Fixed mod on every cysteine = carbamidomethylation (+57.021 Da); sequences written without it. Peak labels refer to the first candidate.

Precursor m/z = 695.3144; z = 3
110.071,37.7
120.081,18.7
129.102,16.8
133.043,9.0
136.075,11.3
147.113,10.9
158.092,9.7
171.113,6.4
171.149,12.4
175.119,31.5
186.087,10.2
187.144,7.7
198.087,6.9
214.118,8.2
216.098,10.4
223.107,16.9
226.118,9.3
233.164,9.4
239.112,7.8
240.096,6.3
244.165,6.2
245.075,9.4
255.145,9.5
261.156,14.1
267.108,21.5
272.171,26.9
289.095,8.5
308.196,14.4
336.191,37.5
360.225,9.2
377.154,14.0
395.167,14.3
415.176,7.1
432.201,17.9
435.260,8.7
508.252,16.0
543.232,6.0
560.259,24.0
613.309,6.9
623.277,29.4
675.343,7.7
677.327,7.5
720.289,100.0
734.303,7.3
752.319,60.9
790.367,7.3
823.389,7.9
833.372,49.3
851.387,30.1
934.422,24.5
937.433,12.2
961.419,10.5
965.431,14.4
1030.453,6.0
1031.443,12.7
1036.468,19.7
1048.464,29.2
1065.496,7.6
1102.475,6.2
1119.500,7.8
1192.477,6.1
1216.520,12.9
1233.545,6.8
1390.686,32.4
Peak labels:
175.119  y1 +R
272.171  y2 +P
432.201  y3 +C
560.259  y4 +Q
720.289  y5 +C
833.372  y6 +I
934.422  y7 +T
1048.464  y8 +N
1119.500  y9 +A
1233.545  y10 +N
267.108  b2 +HE
395.167  b3 +Q
198.087  b3++
508.252  b4 +I
623.277  b5 +D
752.319  b6 +E
851.387  b7 +V
965.431  b8 +N
1036.468  b9 +A
158.092  y1-NH3
255.145  y2-NH3
415.176  y3-NH3
543.232  y4-NH3
1030.453  y8-H2O
1031.443  y8-NH3
1102.475  y9-NH3
1216.520  y10-NH3
377.154  b3-H2O
734.303  b6-H2O
239.112  a2
823.389  a7
937.433  a8
186.087  int. NA
214.118  int. VN
216.098  int. NT
245.075  int. DE
289.095  int. CQ
110.071  imm. H
133.043  imm. C(cam)
Hits:
1. HEQIDEVNANTICQCPR 99%
Modifications: only the fixed ones
Precursor error: +0.1 ppm
Intensity explained: 71%
Bond coverage: 15 of 16
Neutral mass: 2082.921 Da

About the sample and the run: The study's record names Spodoptera frugiperda and Trichoplusia ni. The sample: strain: Sf21; material: cells; extract: tryptic peptides, high pH reversed-phase prefractionated; method: MaxQuant Andromeda peak list, HCD FTMS. The protein sample was treated with trypsin for digestion. Fragments with a clear isotope pattern were recalculated as singly charged ions.